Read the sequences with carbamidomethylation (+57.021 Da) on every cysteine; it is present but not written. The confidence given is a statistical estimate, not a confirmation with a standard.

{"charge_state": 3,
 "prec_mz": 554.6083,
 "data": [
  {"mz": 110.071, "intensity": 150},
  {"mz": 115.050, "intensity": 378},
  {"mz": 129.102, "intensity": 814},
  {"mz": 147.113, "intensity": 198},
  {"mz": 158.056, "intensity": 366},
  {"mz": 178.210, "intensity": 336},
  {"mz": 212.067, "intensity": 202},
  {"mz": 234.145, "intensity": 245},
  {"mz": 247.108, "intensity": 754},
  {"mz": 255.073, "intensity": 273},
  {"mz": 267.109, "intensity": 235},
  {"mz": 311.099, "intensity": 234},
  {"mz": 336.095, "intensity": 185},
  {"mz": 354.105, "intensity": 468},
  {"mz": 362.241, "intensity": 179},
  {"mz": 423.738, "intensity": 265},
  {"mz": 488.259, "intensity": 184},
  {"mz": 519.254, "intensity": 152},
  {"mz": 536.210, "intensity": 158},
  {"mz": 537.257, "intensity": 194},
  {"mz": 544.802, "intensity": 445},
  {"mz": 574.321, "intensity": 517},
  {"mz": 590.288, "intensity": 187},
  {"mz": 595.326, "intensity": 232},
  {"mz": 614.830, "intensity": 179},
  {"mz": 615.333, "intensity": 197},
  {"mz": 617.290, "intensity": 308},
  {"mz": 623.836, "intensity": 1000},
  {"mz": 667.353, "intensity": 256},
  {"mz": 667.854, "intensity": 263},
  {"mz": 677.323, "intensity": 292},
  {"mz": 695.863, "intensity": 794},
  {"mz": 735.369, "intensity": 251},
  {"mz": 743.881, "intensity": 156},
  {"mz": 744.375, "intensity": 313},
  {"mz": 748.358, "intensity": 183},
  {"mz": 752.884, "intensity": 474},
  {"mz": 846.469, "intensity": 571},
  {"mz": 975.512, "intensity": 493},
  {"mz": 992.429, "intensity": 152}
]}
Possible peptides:
* [+42.0106]-NNGSGTLEGSKPDKSK at M+1 (moderate)
* [+42.0106]-NN[+0.9840]GSGTLEGSKPDKSK (very low)
* [+42.0106]-N[+0.9840]NGSGTLEGSKPDKSK (very low)
Precursor neutral mass: 1660.803 Da (M+1 peak)
Peak annotations (best match): 147.113 = y1; 234.145 = y2; 362.241 = y3; 574.321 = y5; 846.469 = y8; 423.738 = y8++; 975.512 = y9; 488.259 = y9++; 544.802 = y10++; 595.326 = y11++; 623.836 = y12++; 667.353 = y13++; 695.863 = y14++; 752.884 = y15++; 129.102 = y1-H2O; 614.830 = y12-H2O++; 743.881 = y15-H2O++; 744.375 = y15-NH3++; 311.099 = b3-NH3; 615.333 = y12-H2O++ M+1; 667.854 = y13++ M+1

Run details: Species of origin: Borreliella burgdorferi. Experimental condition: run type: fraction series; strain: B31-5A4; extract: total proteome, high pH reversed-phase fractionation; fraction: fraction 6.